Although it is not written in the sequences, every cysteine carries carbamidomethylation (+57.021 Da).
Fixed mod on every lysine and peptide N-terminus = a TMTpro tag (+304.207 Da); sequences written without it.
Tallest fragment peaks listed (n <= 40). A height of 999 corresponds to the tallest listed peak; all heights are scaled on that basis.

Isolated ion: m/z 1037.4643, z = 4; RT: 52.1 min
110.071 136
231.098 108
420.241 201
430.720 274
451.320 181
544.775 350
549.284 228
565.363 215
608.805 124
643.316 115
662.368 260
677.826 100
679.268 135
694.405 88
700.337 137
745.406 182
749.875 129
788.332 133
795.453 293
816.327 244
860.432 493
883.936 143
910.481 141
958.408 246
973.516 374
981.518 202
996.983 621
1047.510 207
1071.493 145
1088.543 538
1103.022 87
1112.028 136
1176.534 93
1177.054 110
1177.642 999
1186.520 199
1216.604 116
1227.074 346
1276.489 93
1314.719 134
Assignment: DELT[Phospho]DLDQS[Phospho]NVTEETPEGEEHHPVADTENK
Confidence: 80%
Other possibilities: DELT[Phospho]DLDQSNVT[Phospho]EETPEGEEHHPVADTENK (confidence 10%); DELT[Phospho]DLDQSNVTEET[Phospho]PEGEEHHPVADTENK (confidence 5%)
The peaks do not settle the modification site.
Protein match: Isoform 3 of SERPINE1 mRNA-binding protein 1 (SERBP1, Q8NC51-3); Protein positions: 229-258; Measured neutral mass: 4145.828 Da
Ion assignments for the first candidate: {"y(1)": 451.320, "y(2)": 565.363, "y(3)": 694.405, "y(4)": 795.453, "y(5)": 910.481, "y(6)": 981.518, "y(8)": 1177.642, "y(13)++": 883.936, "y(15)++": 996.983, "y(16)++": 1047.510, "y(17)++": 1112.028, "y(19)++": 1227.074, "b(1)": 420.241, "b(2)": 549.284, "b(3)": 662.368, "b(5)": 958.408, "b(6)": 1071.493, "b(7)": 1186.520, "y(17)-H2O++": 1103.022, "b(4)-H3PO4": 745.406, "b(5)-H3PO4": 860.432, "b(6)-H3PO4": 973.516, "b(7)-H3PO4": 1088.543, "b(8)-H3PO4": 1216.604, "internal TE": 231.098, "internal PEGEEH": 679.268, "imm(H)": 110.071}

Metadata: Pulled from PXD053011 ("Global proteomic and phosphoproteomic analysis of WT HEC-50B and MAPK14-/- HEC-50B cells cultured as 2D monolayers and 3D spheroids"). Sample source (organism): Homo sapiens. Experimental condition: strain: HEC-50B; material: cells; time: 12 days culture; extract: phosphopeptides (Fe-NTA enrichment); mixed conditions: wild type and MAPK14 knockout, 2D monolayer and 3D spheroid; fraction: 1. Digestion was done with trypsin. Measured on Orbitrap Exploris 480 (HCD).